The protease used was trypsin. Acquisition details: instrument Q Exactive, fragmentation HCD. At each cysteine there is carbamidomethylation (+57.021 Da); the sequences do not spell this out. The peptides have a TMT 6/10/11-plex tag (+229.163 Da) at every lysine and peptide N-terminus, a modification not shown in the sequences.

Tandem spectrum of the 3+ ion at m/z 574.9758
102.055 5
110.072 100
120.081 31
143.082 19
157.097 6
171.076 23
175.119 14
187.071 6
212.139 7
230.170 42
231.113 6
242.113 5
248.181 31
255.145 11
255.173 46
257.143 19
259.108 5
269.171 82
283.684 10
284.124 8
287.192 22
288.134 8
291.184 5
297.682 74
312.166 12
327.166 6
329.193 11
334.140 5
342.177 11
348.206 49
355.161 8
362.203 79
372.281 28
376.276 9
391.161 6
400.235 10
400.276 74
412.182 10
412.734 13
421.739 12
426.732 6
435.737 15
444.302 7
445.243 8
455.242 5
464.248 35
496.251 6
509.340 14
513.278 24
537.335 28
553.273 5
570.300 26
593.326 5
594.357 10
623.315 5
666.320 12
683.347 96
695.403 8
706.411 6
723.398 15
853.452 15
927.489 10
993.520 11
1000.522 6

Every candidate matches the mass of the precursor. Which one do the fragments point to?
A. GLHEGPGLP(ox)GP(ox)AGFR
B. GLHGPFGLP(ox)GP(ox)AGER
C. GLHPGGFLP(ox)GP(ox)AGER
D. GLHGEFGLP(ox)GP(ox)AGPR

Answer D: GLHGEFGLP(ox)GP(ox)AGPR. Matched ions (b and y): 8 for A, 7 for B, 5 for C and 21 for D.

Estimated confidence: 0.90
Explained peaks:
E immonium	102.06
H immonium	110.07
F immonium	120.08
internal-P(ox)G-CO	143.08
internal-P(ox)G	171.08
y_1	175.12
internal-GE	187.07
intact tag	230.17
internal-GP(ox)A	242.11
y_2-NH3	255.15
y_5(2+)	257.14
b_3(2+)	269.17
internal-P(ox)GP(ox)	284.12
b_1	287.19
b_4(2+)	297.68
y_3-NH3	312.17
y_3	329.19
internal-GEF	334.14
y_7(2+)	342.18
internal-P(ox)GP(ox)A	355.16
b_5(2+)	362.20
a_2	372.28
internal-GEFG	391.16
y_4	400.24
b_2	400.28
internal-P(ox)GP(ox)AG	412.18
b_6-H2O(2+)	426.73
b_6(2+)	435.74
b_7-H2O(2+)	455.24
b_7(2+)	464.25
y_5-NH3	496.25
a_3	509.34
y_5	513.28
b_3	537.34
y_6-NH3	553.27
y_6	570.30
b_4	594.36
y_7-NH3	666.32
y_7	683.35
a_5	695.40
b_5	723.40
y_9	853.45
b_7	927.49
y_10	1000.52